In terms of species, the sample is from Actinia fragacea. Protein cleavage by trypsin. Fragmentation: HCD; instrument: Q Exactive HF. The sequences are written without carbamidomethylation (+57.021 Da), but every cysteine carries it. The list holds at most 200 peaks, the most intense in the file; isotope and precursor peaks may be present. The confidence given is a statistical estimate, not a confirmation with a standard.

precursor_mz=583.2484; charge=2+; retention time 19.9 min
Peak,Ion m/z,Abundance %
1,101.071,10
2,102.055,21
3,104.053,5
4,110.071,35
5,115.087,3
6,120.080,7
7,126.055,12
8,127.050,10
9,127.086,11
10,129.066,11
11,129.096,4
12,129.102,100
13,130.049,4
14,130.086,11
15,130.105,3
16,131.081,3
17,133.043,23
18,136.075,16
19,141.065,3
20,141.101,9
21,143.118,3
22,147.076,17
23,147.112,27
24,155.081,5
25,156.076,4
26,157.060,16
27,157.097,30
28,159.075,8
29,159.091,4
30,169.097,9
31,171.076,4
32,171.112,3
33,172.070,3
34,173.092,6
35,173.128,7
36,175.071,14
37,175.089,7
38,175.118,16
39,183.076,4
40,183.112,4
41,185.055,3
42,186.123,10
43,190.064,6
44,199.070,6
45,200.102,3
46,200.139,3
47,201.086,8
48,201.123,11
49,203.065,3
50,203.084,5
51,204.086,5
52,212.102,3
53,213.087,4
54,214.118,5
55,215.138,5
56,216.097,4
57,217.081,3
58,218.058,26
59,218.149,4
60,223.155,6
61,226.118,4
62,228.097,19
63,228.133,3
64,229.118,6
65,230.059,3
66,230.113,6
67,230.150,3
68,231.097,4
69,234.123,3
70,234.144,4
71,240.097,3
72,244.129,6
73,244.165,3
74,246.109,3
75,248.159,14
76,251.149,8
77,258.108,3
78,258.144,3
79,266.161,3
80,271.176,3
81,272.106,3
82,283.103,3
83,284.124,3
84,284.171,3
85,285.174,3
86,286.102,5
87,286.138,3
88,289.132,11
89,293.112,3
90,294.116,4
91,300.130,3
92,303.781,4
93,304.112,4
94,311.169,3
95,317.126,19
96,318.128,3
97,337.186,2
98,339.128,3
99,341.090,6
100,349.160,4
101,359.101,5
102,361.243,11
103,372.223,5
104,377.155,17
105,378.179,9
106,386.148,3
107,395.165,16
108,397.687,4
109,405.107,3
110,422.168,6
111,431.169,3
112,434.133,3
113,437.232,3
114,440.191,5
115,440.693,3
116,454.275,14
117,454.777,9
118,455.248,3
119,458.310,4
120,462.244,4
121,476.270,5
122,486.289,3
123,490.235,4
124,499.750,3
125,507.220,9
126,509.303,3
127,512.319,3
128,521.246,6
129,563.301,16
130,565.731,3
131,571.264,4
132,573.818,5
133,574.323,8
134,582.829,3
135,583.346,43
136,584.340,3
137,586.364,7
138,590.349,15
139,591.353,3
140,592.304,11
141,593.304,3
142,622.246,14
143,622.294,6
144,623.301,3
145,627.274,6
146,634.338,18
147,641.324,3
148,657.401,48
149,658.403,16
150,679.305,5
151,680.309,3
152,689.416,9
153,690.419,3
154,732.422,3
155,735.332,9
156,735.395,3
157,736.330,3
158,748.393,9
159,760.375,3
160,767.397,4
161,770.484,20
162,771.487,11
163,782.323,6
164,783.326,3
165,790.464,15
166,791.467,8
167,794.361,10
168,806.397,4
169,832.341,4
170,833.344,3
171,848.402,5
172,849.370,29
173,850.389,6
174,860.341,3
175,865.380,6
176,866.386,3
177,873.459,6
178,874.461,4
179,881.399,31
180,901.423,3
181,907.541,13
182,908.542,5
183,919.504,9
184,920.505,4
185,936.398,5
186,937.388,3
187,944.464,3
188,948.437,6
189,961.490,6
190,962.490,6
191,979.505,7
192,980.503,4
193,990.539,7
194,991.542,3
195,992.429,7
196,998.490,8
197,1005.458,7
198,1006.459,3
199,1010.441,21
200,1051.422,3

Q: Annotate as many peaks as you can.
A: 102.055 [immonium E]; 129.102 [y1-H2O]; 130.086 [y1-NH3]; 130.105 [y1-H2O isotope]; 133.043 [a1]; 147.112 [y1]; 190.064 [a2]; 200.139 [y2-H2O]; 201.123 [y2-NH3]; 218.058 [b2]; 218.149 [y2]; 289.132 [a3]; 317.126 [b3]; 318.128 [b3 isotope]; 378.179 [y3]; 431.169 [b4]; 507.220 [y4]; 622.246 [y5]; 735.332 [y6]; 736.330 [y6 isotope]; 832.341 [y7-NH3]; 833.344 [y7-NH3 isotope]; 849.370 [y7]; 948.437 [y8]; 1005.458 [y9]; 1006.459 [y9 isotope]

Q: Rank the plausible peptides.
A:
  CGVNIDECAK (near certain)